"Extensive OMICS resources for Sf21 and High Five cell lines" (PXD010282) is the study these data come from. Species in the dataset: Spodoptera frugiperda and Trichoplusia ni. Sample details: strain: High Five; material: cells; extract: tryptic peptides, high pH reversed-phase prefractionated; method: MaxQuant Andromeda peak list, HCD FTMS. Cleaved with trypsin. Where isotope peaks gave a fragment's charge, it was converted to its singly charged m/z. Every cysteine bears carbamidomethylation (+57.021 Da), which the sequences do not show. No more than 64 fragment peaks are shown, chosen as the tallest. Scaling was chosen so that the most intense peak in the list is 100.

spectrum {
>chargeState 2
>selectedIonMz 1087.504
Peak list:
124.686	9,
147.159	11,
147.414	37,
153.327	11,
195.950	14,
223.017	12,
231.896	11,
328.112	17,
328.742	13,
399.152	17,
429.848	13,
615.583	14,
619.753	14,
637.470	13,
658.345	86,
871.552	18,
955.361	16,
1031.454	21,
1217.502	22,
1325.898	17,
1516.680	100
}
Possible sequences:
* IRPSSGGCTDADLADPDDAIK (confidence 0.60)
* none of these (confidence 0.40)
Observed mass: 2172.993 Da
Fragment ions:
ion	m/z
y6	658.345
b10	1031.454
b12	1217.502
b15	1516.680
int DPD	328.112
int ADPD	399.152